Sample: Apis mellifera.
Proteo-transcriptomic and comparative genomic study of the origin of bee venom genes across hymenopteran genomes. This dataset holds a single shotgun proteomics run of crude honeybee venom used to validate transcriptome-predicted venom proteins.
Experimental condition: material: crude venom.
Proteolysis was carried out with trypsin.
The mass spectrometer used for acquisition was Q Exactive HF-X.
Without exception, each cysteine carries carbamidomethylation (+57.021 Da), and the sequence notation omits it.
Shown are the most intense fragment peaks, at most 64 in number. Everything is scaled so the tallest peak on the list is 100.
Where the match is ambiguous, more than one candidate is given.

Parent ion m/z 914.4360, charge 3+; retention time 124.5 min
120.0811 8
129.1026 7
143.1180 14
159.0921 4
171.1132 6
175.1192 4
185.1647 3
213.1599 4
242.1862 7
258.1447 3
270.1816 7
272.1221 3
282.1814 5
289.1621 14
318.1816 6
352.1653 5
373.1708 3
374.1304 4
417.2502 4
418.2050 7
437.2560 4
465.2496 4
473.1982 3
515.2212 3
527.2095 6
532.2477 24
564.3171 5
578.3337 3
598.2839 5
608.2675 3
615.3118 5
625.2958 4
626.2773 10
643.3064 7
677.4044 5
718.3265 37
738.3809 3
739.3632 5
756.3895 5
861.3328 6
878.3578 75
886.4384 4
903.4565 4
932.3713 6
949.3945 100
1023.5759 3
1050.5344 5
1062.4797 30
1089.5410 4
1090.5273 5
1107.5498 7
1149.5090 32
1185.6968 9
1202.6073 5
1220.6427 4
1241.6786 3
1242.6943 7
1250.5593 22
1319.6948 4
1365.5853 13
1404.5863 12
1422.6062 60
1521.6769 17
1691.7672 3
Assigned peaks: imm. F = 120.08; a(2) = 143.12; imm. W = 159.09; b(2) = 171.11; y(1) = 175.12; int. VL-CO = 185.16; int. VL = 213.16; b(3) = 258.14; int. GVL = 270.18; int. VGD = 272.12; y(2) = 289.16; int. FGL = 318.18; int. FFG = 352.17; b(4) = 373.17; int. SDNG = 374.13; int. GVLF = 417.25; y(3) = 418.21; int. LFFG = 465.25; y(4)-NH3 = 515.22; b(6)-NH3 = 527.21; y(4) = 532.25; a(7) = 615.31; b(7)-H2O = 625.30; b(7)-NH3 = 626.28; b(7) = 643.31; y(5) = 718.33; b(8)-H2O = 738.38; b(8)-NH3 = 739.36; b(8) = 756.39; y(6)-NH3 = 861.33; y(6) = 878.36; b(9)-NH3 = 886.44; b(9) = 903.46; y(7)-NH3 = 932.37; y(7) = 949.39; b(10) = 1050.53; y(8) = 1062.48; b(11)-H2O = 1089.54; b(11)-NH3 = 1090.53; b(11) = 1107.55; y(9) = 1149.51; b(12) = 1220.64; y(10) = 1250.56; b(13) = 1319.69; y(11) = 1365.59; y(12)-H2O = 1404.59; y(12) = 1422.61; y(13) = 1521.68; y(15) = 1691.77
Matches:
  GISDNGVLFFGLVGDTSLACWNENR (confidence 0.99)
PTMs: only the fixed ones; Formula: C120H181N33O39S; Precursor mass error: -1.9 ppm; Bonds covered: 21 of 24; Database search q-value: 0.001; Protein match: Major royal jelly protein 8 (Mrjp8, A0A8U1C100); Position in protein: 308-332; Protein's organism: Apis mellifera; Measured neutral mass: 2740.286 Da; Order not fixed by the main ion series: G1-I2, N5-V7